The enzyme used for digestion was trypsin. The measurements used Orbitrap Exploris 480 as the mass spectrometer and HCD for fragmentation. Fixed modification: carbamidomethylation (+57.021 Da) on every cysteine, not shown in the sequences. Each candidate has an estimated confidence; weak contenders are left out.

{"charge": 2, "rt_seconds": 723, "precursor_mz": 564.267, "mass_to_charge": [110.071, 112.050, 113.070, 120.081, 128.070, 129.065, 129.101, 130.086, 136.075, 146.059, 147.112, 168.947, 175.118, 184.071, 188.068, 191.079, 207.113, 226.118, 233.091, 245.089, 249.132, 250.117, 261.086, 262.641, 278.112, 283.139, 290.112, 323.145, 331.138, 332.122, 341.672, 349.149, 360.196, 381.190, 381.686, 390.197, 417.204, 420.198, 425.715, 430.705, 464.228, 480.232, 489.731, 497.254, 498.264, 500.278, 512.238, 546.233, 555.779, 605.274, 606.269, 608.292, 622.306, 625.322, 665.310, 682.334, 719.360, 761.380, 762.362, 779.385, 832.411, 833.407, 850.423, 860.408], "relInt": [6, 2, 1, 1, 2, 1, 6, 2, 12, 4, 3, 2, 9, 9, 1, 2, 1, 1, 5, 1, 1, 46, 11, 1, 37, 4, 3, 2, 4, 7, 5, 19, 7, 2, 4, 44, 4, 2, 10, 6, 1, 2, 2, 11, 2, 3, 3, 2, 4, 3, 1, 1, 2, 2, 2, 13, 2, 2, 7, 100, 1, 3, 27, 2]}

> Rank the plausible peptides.
NYAPGQHGQR, probability 99%

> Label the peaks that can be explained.
110.071 = imm. H, 136.075 = imm. Y, 175.118 = y1, 226.118 = int APG, 250.117 = a2, 261.086 = b2-NH3, 278.112 = b2, 283.139 = int PGQ, 323.145 = int GQH, 331.138 = b3-H2O, 332.122 = b3-NH3, 341.672 = y6 2+, 349.149 = b3, 360.196 = y3, 381.686 = y7-NH3 2+, 390.197 = y7 2+, 417.204 = y8-NH3 2+, 420.198 = int PGQH, 425.715 = y8 2+, 480.232 = y4-NH3, 497.254 = y4, 605.274 = int PGQHGQ, 608.292 = y5-NH3, 665.310 = y6-NH3, 682.334 = y6, 762.362 = y7-NH3, 779.385 = y7, 850.423 = y8

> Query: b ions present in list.
b2 and b3.

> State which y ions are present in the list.
y1, y3, y4, y6, y7 and y8.

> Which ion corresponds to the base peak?
m/z 779.385 is identified as y7, representing the last 7 residues (PGQHGQR), charge 1+.

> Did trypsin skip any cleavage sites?
There are none.